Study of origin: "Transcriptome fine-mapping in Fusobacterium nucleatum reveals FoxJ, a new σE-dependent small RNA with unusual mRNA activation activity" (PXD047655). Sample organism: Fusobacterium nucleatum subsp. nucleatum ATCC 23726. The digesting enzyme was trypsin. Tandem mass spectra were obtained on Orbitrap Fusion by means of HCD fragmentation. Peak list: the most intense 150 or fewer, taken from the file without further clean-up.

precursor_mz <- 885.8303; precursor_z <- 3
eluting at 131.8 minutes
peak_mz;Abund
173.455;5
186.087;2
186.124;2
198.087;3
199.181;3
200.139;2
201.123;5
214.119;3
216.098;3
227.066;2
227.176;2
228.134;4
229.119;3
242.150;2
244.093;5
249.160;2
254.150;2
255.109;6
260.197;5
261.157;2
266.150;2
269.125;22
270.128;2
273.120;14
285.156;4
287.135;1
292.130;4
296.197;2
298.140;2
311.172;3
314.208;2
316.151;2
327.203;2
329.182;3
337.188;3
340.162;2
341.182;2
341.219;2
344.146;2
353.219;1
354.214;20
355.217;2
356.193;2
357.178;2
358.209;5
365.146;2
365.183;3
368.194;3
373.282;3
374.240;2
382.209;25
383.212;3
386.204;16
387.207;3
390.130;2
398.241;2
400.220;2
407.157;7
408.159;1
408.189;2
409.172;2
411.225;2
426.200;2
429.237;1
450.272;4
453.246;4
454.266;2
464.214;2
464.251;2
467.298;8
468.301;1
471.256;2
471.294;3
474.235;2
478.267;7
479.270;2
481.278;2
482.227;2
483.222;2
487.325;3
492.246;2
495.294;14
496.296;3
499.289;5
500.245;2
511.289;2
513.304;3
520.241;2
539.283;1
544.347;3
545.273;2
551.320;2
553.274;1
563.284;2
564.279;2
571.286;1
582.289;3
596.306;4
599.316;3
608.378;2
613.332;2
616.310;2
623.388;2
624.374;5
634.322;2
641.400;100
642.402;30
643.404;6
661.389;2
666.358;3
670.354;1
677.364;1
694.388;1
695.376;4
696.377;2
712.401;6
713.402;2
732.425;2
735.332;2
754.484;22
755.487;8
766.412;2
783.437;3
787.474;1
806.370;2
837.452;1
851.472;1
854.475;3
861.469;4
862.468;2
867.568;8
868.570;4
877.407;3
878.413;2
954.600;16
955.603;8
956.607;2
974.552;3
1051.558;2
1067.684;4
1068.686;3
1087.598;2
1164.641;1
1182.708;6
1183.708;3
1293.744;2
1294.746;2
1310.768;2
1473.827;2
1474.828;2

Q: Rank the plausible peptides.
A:
#1 GSQLINVAAGGTLYQDLSLIPGNILK, probability 99%

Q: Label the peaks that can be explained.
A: {"260.197": "y2", "373.282": "y3", "487.325": "y4", "544.347": "y5", "641.400": "y6", "754.484": "y7", "867.568": "y8", "954.600": "y9", "1067.684": "y10", "1182.708": "y11", "1310.768": "y12", "1473.827": "y13", "273.120": "b3", "386.204": "b4", "499.289": "b5", "613.332": "b6", "712.401": "b7", "783.437": "b8", "854.475": "b9", "624.374": "y6-NH3", "1293.744": "y12-NH3", "255.109": "b3-H2O", "368.194": "b4-H2O", "481.278": "b5-H2O", "596.306": "b6-NH3", "694.388": "b7-H2O", "695.376": "b7-NH3", "766.412": "b8-NH3", "837.452": "b9-NH3", "1051.558": "b12-H2O", "1164.641": "b13-H2O", "358.209": "a4", "471.294": "a5", "186.087": "int AGG", "186.124": "int NV-CO", "198.087": "int SQ-H2O", "199.181": "int LI-CO", "200.139": "int IN-CO", "201.123": "int LS", "214.119": "int NV", "216.098": "int SQ", "227.176": "int LI", "228.134": "int IN", "229.119": "int DL", "242.150": "int QL", "244.093": "int QD", "269.125": "int PGN", "285.156": "int NVA", "287.135": "int AGGT", "292.130": "int YQ", "296.197": "int LSL-H2O", "298.140": "int DLS-H2O", "311.172": "int SQL-H2O", "314.208": "int LSL", "316.151": "int DLS", "327.203": "int INV", "329.182": "int SQL", "341.219": "int LIN", "356.193": "int NVAA", "357.178": "int QDL", "382.209": "int IPGN", "398.241": "int INVA", "407.157": "int YQD", "429.237": "int DLSL", "495.294": "int PGNIL", "520.241": "int LYQD", "270.128": "int PGN isotope", "383.212": "int IPGN isotope", "387.207": "b4 isotope", "408.159": "int YQD isotope", "496.296": "int PGNIL isotope", "642.402": "y6 isotope", "643.404": "y6 2nd isotope", "696.377": "b7-NH3 isotope", "713.402": "b7 isotope", "755.487": "y7 isotope", "868.570": "y8 isotope", "955.603": "y9 isotope", "956.607": "y9 2nd isotope", "1068.686": "y10 isotope", "1183.708": "y11 isotope", "1294.746": "y12-NH3 isotope", "1474.828": "y13 isotope"}